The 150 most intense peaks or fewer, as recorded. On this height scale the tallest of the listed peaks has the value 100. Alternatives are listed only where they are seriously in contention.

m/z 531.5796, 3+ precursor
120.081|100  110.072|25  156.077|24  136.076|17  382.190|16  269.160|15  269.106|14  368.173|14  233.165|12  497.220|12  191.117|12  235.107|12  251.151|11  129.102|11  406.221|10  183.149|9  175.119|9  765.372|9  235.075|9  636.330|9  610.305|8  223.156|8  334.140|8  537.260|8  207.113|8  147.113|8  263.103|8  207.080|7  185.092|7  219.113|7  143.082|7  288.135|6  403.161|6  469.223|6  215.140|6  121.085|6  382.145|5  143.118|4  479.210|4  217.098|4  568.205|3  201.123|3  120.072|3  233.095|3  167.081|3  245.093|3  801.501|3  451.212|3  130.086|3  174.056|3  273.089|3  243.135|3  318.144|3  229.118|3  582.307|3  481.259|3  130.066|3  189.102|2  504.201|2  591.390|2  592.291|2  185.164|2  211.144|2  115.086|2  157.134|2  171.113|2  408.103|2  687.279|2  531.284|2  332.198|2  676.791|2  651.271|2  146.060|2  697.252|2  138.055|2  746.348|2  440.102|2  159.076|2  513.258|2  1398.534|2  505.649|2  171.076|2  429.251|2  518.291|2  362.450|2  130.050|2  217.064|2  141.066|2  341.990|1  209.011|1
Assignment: M(ox)SFADFLEVMHIH, very high
Modifications: oxidation on M1
Theoretical neutral mass: 1591.7163 Da
Mass error: +0.4 ppm
Cleavage: one end was not made by the enzyme
Annotated peaks: 120.081 imm(F) | 110.072 imm(H) | 156.077 y1 | 382.190 internal MHI | 269.160 y2 | 368.173 internal VMH | 497.220 internal EVMH | 251.151 y2-H2O | 406.221 y3 | 765.372 y6 | 235.075 b2 | 636.330 y5 | 334.140 internal FAD | 537.260 y4 | 207.080 a2 | 121.085 imm(F) 13C | 382.145 b3 | 568.205 b5 | 318.144 b3-CH4SO | 481.259 internal VMHI | 171.076 b2-CH4SO | 217.064 b2-H2O

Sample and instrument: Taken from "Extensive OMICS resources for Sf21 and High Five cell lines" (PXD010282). The study's record names Spodoptera frugiperda and Trichoplusia ni. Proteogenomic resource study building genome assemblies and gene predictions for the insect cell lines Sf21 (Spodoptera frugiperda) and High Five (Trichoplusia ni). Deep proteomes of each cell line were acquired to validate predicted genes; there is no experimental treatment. The sample: strain: Sf21; material: cells; extract: tryptic peptides, high pH reversed-phase prefractionated; method: MaxQuant Andromeda peak list, HCD FTMS. Cleavage enzyme: trypsin. Note that fragments of known charge are reported as if singly charged.